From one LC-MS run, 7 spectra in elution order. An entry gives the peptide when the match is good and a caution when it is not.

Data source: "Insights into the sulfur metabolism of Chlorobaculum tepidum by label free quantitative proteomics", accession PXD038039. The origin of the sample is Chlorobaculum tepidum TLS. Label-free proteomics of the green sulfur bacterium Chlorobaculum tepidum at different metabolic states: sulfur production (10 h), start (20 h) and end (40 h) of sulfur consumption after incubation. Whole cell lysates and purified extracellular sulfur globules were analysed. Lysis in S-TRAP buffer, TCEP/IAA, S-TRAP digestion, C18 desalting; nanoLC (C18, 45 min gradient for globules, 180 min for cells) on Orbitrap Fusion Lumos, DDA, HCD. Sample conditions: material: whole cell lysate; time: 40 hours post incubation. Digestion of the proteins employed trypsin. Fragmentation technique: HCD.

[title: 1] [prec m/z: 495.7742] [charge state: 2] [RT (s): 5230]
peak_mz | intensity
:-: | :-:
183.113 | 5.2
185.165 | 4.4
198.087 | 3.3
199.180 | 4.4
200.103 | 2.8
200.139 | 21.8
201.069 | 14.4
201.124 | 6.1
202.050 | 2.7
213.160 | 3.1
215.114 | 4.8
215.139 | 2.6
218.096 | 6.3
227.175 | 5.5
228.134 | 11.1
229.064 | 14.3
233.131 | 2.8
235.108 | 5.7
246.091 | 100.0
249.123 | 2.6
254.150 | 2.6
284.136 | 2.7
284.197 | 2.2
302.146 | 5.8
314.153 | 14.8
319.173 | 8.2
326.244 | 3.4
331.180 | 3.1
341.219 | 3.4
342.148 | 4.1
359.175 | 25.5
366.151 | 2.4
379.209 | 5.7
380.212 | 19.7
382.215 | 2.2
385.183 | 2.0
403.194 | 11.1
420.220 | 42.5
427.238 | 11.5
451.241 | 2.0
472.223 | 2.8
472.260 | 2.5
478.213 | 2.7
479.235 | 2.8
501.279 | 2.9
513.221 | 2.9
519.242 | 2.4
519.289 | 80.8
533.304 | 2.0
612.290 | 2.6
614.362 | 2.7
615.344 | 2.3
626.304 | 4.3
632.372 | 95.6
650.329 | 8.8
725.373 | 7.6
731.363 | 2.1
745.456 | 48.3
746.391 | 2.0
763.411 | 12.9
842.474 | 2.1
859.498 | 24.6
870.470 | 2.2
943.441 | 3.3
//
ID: MNILVTGSR
Confidence: 99%
Lower-ranked matches: none
PTMs: none; Backbone bonds with an ion: 6 of 8
Peak annotations:
| m/z | ion |
|---|---|
| 183.113 | internal VT-18 |
| 185.165 | internal LV-28 |
| 199.180 | internal IL-28 |
| 200.139 | internal NI-28 |
| 201.124 | internal VT |
| 213.160 | internal LV |
| 218.096 | a2 |
| 227.175 | internal IL |
| 228.134 | internal NI |
| 229.064 | b2-17 |
| 246.091 | b2 |
| 302.146 | y3-17 |
| 319.173 | y3 |
| 326.244 | internal ILV |
| 331.180 | a3 |
| 341.219 | internal NIL |
| 342.148 | b3-17 |
| 359.175 | b3 |
| 403.194 | y4-17 |
| 420.220 | y4 |
| 472.260 | b4 |
| 501.279 | y5-18 |
| 519.289 | y5 |
| 614.362 | y6-18 |
| 615.344 | y6-17 |
| 632.372 | y6 |
| 745.456 | y7 |
| 842.474 | y8-17 |
| 859.498 | y8 |

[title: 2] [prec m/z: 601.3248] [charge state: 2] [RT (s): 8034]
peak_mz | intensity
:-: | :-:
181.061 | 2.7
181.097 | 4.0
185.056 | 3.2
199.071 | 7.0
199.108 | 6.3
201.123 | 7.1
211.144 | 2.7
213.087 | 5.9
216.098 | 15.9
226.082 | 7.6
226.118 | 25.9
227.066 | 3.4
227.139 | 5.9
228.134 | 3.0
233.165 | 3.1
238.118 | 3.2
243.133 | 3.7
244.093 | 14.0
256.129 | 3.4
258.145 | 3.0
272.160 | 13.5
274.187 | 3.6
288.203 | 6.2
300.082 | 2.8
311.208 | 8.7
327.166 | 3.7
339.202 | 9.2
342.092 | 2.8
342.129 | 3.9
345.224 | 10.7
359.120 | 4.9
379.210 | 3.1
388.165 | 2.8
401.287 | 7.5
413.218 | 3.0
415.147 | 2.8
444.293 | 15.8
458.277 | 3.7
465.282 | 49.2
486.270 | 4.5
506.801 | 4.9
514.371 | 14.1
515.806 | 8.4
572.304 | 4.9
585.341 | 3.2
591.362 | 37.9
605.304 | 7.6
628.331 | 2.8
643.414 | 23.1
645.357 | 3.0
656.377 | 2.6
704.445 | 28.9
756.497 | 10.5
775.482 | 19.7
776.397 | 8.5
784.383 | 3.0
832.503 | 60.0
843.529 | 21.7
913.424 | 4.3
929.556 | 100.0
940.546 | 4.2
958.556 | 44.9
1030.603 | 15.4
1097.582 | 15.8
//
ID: NEDSLELLLR
Confidence: 99%
Lower-ranked matches: none
PTMs: none; Backbone bonds with an ion: 7 of 9
Peak annotations:
| m/z | ion |
|---|---|
| 216.098 | a2 |
| 226.082 | b2-18 |
| 227.066 | b2-17 |
| 244.093 | b2 |
| 288.203 | y2 |
| 342.092 | b3-17 |
| 359.120 | b3 |
| 401.287 | y3 |
| 514.371 | y4 |
| 643.414 | y5 |
| 756.497 | y6 |
| 843.529 | y7 |
| 940.546 | y8-18 |
| 958.556 | y8 |

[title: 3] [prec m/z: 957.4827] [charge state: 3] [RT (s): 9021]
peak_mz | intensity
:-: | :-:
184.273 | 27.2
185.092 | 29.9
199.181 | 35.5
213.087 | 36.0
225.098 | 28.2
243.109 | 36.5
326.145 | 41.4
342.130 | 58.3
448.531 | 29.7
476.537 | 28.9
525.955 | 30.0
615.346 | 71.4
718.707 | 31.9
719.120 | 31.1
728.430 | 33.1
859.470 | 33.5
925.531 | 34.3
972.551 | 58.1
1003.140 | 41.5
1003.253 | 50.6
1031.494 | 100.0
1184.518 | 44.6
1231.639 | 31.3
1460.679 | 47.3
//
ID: QNVSEELRDEIM(ox)PNNIIMIGPTGVGK
Confidence: 60%
Lower-ranked matches: something else (prob. 40%)
Peak annotations:
| m/z | ion |
|---|---|
| 225.098 | b2-18 |
| 243.109 | b2 |
| 326.145 | internal PNN |
| 615.346 | y7 |
| 728.430 | y8 |
| 859.470 | y9 |
| 972.551 | y10 |
| 1460.679 | b12 |

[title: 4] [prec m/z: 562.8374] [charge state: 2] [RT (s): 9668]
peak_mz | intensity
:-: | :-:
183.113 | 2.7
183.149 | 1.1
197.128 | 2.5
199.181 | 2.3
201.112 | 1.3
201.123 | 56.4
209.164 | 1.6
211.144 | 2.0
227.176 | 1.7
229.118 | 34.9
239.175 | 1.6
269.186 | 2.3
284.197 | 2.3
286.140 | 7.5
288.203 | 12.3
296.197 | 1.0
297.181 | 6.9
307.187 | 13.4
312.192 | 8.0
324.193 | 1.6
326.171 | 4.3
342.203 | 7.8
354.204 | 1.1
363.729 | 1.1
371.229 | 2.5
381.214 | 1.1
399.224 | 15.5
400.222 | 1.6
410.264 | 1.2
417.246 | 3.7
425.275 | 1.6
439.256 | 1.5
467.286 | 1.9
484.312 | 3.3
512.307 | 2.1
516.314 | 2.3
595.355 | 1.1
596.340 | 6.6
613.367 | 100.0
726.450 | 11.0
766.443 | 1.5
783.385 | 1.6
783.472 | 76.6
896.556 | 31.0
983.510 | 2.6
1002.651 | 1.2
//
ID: DLLGLPVELR
Confidence: 99%
Lower-ranked matches: none
PTMs: none; Backbone bonds with an ion: 7 of 9
Peak annotations:
| m/z | ion |
|---|---|
| 183.149 | internal LP-28 |
| 197.128 | internal PV |
| 199.181 | internal LL-28 |
| 201.123 | a2 |
| 211.144 | internal LP |
| 227.176 | internal LL |
| 229.118 | b2 |
| 284.197 | internal LLG |
| 288.203 | y2 |
| 307.187 | y5^2 |
| 324.193 | b3-18 |
| 326.171 | internal PVE |
| 342.203 | b3 |
| 363.729 | y6^2 |
| 371.229 | a4 |
| 381.214 | b4-18 |
| 399.224 | b4 |
| 400.222 | y3-17 |
| 417.246 | y3 |
| 439.256 | internal LPVE |
| 484.312 | a5 |
| 512.307 | b5 |
| 516.314 | y4 |
| 595.355 | y5-18 |
| 596.340 | y5-17 |
| 613.367 | y5 |
| 726.450 | y6 |
| 766.443 | y7-17 |
| 783.472 | y7 |
| 896.556 | y8 |

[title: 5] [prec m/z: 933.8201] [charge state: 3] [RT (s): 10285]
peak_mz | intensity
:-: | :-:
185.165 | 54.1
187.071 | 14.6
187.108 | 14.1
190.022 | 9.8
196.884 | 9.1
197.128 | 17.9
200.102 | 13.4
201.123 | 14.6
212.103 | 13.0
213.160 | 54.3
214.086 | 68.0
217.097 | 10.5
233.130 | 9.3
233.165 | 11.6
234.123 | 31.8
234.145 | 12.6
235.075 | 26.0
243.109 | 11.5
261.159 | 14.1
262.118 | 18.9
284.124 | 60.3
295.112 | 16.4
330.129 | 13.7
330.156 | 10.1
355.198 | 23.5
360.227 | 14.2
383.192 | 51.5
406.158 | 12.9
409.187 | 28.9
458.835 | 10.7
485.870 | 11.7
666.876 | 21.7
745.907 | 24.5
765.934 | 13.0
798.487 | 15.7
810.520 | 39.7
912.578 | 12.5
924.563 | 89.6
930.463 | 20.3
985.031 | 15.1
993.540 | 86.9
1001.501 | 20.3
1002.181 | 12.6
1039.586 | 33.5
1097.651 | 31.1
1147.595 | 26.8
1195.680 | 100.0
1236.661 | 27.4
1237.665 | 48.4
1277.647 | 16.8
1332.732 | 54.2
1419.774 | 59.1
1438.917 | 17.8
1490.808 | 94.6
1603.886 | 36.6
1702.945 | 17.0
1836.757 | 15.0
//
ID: VLFM(ox)SGYPADVIASHGVDNPLVNVIR
Confidence: 90%
Lower-ranked matches: none
PTMs: oxidation on M4; Backbone bonds with an ion: 12 of 25
Peak annotations:
| m/z | ion |
|---|---|
| 185.165 | a2 |
| 187.071 | internal AD |
| 212.103 | internal NP |
| 213.160 | b2 |
| 233.165 | internal LF-28 |
| 235.075 | internal M(ox)S |
| 261.159 | internal LF |
| 284.124 | internal PAD |
| 295.112 | internal FM(ox) |
| 360.227 | b3 |
| 383.192 | internal PADV |
| 666.876 | y12^2 |
| 745.907 | y14^2 |
| 810.520 | y7 |
| 924.563 | y8 |
| 985.031 | y19-17^2 |
| 993.540 | y19^2 |
| 1039.586 | y9 |
| 1195.680 | y11 |
| 1332.732 | y12 |
| 1419.774 | y13 |
| 1490.808 | y14 |
| 1603.886 | y15 |
| 1702.945 | y16 |

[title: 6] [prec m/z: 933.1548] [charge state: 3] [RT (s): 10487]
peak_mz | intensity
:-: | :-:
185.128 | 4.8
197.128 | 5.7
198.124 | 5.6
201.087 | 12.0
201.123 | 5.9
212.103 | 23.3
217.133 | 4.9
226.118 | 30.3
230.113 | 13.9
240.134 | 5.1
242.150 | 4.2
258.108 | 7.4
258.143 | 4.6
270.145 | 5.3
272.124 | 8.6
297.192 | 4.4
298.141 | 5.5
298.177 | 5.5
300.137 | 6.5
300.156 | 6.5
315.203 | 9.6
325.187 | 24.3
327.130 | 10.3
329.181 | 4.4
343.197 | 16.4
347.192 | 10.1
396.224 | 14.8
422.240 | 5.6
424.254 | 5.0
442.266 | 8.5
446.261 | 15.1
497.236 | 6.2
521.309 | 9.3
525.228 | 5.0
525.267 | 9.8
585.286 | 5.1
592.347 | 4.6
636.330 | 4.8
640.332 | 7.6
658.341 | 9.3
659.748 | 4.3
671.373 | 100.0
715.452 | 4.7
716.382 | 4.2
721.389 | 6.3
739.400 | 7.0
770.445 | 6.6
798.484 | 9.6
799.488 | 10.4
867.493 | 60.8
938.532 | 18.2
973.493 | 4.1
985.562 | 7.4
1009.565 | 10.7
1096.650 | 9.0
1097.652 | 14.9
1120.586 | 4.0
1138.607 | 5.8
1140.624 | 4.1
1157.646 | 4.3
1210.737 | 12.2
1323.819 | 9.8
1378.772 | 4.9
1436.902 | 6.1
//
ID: GTALVDTVSSLLQESSAEAAPVPQVAEK
Confidence: 90%
Lower-ranked matches: none
PTMs: none; Backbone bonds with an ion: 13 of 27
Peak annotations:
| m/z | ion |
|---|---|
| 185.128 | internal AL |
| 197.128 | internal PV |
| 198.124 | internal PQ-28 |
| 201.087 | internal AE |
| 201.123 | internal TV |
| 212.103 | b3-18 |
| 226.118 | internal PQ |
| 230.113 | b3 |
| 240.134 | internal AAP |
| 242.150 | internal LQ |
| 258.108 | internal QE |
| 258.143 | y2-18 |
| 272.124 | internal AEA |
| 300.156 | internal VAE |
| 315.203 | a4 |
| 325.187 | b4-18 |
| 329.181 | y3-18 |
| 343.197 | b4 |
| 347.192 | y3 |
| 396.224 | internal PQVA |
| 422.240 | internal PVPQ |
| 424.254 | b5-18 |
| 442.266 | b5 |
| 446.261 | y4 |
| 521.309 | internal PVPQV |
| 525.267 | internal PQVAE |
| 592.347 | internal PVPQVA |
| 640.332 | b7-18 |
| 658.341 | b7 |
| 671.373 | y6 |
| 739.400 | b8-18 |
| 770.445 | y7 |
| 867.493 | y8 |
| 938.532 | y9 |
| 1009.565 | y10 |
| 1138.607 | y11 |
| 1157.646 | b12 |

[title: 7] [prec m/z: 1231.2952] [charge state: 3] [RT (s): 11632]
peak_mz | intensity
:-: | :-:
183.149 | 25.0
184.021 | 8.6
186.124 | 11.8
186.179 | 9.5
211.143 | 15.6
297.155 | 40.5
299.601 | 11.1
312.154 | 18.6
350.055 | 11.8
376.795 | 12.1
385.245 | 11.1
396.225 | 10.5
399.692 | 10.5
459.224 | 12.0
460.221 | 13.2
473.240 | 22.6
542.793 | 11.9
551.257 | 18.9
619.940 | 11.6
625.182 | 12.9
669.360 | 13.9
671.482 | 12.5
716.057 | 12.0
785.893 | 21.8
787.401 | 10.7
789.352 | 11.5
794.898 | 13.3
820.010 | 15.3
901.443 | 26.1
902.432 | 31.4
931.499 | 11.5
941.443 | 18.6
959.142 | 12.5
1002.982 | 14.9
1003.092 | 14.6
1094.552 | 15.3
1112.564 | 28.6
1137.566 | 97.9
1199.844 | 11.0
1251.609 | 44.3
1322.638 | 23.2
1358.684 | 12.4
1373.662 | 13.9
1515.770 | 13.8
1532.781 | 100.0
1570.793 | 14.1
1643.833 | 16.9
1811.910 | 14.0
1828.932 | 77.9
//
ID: LPLNSFDNPIFDLTLYPAQPLANPVYNINFDR
Confidence: 90%
Lower-ranked matches: none
PTMs: none; Backbone bonds with an ion: 11 of 31
Peak annotations:
| m/z | ion |
|---|---|
| 183.149 | a2 |
| 211.143 | b2 |
| 297.155 | internal PAQ |
| 396.225 | internal PLAN |
| 460.221 | internal YPAQ |
| 473.240 | internal PIFD |
| 551.257 | y4 |
| 787.401 | b7 |
| 901.443 | b8 |
| 941.443 | y7 |
| 1094.552 | b10-17 |
| 1137.566 | y9 |
| 1251.609 | y10 |
| 1322.638 | y11 |
| 1373.662 | b12 |
| 1515.770 | y13-17 |
| 1532.781 | y13 |
| 1570.793 | b14-17 |
| 1643.833 | y14-17 |
| 1811.910 | y16-17 |
| 1828.932 | y16 |